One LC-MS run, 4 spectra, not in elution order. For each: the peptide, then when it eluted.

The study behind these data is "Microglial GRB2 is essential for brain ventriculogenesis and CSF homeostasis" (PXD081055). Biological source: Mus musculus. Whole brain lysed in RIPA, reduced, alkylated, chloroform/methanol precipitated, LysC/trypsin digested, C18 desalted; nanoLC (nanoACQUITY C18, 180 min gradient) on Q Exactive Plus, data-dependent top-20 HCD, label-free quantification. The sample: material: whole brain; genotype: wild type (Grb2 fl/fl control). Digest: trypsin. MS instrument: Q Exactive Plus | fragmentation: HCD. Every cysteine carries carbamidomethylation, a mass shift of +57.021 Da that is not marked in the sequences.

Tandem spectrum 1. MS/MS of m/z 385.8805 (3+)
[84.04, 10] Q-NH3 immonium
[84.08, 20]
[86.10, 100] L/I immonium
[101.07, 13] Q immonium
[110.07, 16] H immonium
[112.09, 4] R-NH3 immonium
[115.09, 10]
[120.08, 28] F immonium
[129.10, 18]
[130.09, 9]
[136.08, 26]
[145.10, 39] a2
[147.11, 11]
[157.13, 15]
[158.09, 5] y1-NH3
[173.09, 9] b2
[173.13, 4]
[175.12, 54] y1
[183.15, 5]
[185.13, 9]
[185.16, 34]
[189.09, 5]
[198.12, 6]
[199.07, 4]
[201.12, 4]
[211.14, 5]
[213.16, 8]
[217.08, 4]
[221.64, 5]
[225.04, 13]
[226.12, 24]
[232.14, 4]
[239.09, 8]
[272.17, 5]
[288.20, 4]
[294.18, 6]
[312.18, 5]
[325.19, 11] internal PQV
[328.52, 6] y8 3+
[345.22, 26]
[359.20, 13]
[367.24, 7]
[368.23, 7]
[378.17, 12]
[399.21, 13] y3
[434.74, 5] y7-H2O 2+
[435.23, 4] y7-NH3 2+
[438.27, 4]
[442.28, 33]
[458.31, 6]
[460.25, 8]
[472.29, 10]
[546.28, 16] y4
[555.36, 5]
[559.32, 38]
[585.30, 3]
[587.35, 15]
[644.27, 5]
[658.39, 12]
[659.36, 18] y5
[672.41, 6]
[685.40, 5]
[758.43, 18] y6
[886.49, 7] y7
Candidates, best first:
* TAPQVLFSHR, probability 0.99
Elution time: 55.1 minutes

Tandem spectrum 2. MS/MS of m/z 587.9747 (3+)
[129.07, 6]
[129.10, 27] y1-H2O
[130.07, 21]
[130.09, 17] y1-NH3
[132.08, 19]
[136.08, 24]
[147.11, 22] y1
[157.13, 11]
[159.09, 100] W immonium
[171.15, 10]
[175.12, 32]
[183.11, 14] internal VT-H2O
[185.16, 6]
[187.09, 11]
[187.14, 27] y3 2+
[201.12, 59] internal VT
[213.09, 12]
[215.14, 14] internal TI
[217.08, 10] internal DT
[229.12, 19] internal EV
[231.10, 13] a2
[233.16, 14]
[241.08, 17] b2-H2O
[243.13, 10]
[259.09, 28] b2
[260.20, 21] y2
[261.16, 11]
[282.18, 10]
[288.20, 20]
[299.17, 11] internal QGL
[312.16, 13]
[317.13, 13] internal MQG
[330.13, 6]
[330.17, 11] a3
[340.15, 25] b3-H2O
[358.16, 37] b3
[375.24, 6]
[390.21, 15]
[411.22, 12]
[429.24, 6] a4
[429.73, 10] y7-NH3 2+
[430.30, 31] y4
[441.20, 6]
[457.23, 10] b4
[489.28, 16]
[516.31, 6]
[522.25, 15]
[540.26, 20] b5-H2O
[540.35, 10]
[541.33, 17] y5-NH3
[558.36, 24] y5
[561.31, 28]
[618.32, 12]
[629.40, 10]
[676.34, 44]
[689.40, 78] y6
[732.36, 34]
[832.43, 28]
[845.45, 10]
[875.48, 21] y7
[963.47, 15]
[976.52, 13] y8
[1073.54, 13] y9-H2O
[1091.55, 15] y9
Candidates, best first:
* EEVVTIDTWMQGLLK, probability 0.99
Elution time: 158.6 minutes

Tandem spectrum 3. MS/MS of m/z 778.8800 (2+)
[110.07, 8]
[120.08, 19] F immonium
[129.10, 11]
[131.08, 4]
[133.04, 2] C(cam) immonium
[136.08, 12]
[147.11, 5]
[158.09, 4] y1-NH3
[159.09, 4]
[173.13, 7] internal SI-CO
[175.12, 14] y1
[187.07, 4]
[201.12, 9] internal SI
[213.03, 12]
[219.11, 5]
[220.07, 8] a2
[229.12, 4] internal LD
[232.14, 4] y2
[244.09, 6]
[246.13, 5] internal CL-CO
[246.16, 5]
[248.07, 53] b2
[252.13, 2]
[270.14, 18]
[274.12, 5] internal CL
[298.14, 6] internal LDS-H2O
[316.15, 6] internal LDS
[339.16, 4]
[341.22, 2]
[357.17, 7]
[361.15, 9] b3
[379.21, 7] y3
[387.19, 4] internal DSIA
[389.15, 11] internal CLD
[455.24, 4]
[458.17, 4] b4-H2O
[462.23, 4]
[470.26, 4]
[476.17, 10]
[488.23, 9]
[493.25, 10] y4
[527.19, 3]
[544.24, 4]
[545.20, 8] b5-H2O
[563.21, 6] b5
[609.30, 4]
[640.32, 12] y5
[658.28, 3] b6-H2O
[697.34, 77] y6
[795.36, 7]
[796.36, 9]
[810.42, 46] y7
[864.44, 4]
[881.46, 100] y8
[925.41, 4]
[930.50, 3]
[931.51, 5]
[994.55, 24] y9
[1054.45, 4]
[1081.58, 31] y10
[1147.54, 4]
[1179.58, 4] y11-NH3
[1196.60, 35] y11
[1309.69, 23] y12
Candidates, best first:
* SCLDSIALGFNFGR, probability 0.99
Elution time: 138.0 minutes

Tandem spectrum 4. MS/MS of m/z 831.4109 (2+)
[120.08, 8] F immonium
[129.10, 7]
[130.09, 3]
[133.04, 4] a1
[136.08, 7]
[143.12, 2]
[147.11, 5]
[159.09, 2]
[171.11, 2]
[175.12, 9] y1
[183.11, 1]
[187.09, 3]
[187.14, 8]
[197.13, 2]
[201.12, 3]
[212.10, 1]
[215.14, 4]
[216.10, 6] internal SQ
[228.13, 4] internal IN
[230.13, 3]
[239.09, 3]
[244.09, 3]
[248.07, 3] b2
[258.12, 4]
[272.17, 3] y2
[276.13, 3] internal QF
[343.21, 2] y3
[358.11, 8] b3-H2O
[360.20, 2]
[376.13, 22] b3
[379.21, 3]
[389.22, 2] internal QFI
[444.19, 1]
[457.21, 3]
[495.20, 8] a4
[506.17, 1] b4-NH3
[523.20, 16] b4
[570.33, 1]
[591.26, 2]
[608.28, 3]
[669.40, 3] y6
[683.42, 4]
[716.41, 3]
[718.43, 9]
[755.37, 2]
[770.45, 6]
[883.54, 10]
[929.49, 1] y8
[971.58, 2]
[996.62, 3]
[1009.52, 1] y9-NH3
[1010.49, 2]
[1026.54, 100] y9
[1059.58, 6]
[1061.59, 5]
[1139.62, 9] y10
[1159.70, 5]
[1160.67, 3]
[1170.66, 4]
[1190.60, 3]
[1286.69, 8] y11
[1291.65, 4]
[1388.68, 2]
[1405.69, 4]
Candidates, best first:
* CSQFIPMEVINAPR, probability 0.99
Elution time: 117.4 minutes